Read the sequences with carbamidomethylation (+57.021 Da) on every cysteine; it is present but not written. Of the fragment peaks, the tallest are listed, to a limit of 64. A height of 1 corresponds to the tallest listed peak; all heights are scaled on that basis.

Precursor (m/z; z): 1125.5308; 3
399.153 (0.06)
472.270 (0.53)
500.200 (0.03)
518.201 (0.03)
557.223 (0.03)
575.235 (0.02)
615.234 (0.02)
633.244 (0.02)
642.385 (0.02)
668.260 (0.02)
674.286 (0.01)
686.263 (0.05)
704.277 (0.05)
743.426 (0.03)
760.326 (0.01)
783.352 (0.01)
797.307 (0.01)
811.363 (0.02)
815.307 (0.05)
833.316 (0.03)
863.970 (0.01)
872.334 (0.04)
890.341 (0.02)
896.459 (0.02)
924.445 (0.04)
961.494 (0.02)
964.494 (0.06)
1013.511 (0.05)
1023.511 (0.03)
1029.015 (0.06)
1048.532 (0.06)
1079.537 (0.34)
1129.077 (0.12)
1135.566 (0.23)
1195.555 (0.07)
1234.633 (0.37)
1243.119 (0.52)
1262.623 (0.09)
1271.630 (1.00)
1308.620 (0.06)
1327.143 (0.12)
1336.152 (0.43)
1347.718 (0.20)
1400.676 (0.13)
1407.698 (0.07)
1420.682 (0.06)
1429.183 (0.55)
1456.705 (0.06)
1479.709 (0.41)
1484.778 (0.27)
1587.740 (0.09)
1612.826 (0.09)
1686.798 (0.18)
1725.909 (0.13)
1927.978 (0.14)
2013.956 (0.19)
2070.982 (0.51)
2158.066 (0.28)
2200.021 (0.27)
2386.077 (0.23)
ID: AESETGEEGPMVTESDIQHIVSSW[+31.9898]TGIPVEK (good, 90%)
Mass error: +5.9 ppm; Share of listed intensity explained: 71%; Bond coverage: 21 of 30; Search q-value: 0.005; Protein match: Chaperone protein ClpC1, chloroplastic (CLPC1, Q9FI56); Organism: Arabidopsis thaliana; Precursor neutral mass: 3373.571 Da
Explained peaks:
y6	642.385
y7	743.426
y8	961.494
y9	1048.532
y10	1135.566
y11	1234.633
y12	1347.718
y13	1484.778
y14	1612.826
y15	1725.909
y17	1927.978
y17++	964.494
y18++	1029.015
y19	2158.066
y19++	1079.537
y20++	1129.077
y22++	1243.119
y23++	1271.630
y24++	1336.152
y25++	1400.676
y26++	1429.183
y27++	1479.709
y29++	1587.740
b6	575.235
b7	704.277
b8	833.316
b9	890.341
y23-H2O++	1262.623
y24-H2O++	1327.143
y26-NH3++	1420.682
b4-H2O	399.153
b5-H2O	500.200
b6-H2O	557.223
b7-H2O	686.263
b8-H2O	815.307
b9-H2O	872.334

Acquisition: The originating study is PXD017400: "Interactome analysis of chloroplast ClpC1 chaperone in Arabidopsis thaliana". Sample species: Arabidopsis thaliana. Sample details: material: rosette leaf, StrepTactin affinity eluate. The proteins were cleaved with trypsin. MS used: Q Exactive.